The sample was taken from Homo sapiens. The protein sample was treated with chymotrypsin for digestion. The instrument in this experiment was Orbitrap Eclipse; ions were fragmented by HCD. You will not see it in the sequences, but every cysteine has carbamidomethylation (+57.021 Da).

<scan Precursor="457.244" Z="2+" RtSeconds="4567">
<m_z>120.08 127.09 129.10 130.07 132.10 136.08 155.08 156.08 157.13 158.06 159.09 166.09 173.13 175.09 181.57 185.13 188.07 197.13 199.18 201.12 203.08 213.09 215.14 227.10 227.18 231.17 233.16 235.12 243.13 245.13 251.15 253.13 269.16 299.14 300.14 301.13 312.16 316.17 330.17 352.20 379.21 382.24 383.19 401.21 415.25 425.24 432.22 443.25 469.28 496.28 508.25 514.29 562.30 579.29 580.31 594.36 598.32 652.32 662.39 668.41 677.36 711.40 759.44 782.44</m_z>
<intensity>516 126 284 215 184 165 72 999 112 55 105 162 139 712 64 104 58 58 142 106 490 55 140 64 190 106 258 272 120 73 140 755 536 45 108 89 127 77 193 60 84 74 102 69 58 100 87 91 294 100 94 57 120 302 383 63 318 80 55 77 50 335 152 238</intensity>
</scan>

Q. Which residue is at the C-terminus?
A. Histidine, i.e. H.

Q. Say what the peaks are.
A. y1 +H 156.08 | y2 +L 269.16 | y3 +I 382.24 | y4 +S 469.28 | y5 +E 598.32 | y6 +L 711.40 | y7 +A 782.44 | b2 +MA 203.08 | b3 +L 316.17 | y2-H2O 251.15 | y5-H2O 580.31 | a2 175.09 | LES-H2O internal 312.16 | LES internal 330.17 | ALES internal 401.21 | LESI internal 443.25

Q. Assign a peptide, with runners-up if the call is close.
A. MALESILH
Chance of being right: 99%

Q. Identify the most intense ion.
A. At m/z 156.08: y1, corresponding to the last residue (H), charge 1+.